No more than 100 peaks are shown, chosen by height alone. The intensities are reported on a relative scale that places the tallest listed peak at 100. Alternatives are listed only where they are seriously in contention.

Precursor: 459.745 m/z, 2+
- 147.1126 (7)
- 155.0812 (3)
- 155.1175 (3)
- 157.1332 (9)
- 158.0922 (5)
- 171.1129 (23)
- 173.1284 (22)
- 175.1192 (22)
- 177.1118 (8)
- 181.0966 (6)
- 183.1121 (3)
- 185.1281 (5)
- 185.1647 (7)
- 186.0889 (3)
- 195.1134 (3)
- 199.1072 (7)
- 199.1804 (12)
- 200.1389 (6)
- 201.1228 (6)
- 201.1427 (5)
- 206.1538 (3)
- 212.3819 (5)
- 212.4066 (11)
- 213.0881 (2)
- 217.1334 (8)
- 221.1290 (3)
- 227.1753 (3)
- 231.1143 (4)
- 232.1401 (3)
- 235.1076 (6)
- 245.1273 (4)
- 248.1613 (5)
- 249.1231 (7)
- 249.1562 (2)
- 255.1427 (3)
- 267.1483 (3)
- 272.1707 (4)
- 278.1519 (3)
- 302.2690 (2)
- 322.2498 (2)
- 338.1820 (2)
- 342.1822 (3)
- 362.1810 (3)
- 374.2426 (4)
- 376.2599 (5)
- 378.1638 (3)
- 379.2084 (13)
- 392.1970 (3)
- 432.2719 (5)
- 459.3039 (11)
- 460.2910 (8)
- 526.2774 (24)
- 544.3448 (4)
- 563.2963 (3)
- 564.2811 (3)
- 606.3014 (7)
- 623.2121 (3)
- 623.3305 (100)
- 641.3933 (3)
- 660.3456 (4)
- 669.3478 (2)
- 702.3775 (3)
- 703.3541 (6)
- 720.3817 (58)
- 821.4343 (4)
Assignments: 158.09 -> y1-NH3, 171.11 -> a2, 175.12 -> y1, 181.10 -> b2-H2O, 195.11 -> int PP, 199.11 -> b2, 217.13 -> int PF-CO, 232.14 -> y2, 245.13 -> int PF, 278.15 -> b3-H2O, 342.18 -> int PPF, 362.18 -> y3-NH3, 379.21 -> y3, 392.20 -> int PFF, 526.28 -> y4, 606.30 -> y5-NH3, 623.33 -> y5, 703.35 -> y6-NH3, 720.38 -> y6, 821.43 -> y7
Best candidate: PTPPFFGR - confident
Mods: none
Chemical formula: C45H63N11O10
Cleavages seen: 7 of 7
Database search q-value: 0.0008
Neutral mass: 917.475 Da
Specificity: one end was not made by the enzyme
Order taken from the database: none

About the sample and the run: Organism(s): Homo sapiens. Conditions of this sample: material: cells; extract: streptavidin pull-down of biotinylated proteins. Digestion enzyme: trypsin. What were the spectra measured on? Q Exactive HF. Fragment m/z values are singly charged equivalents where a charge could be assigned, and as recorded otherwise.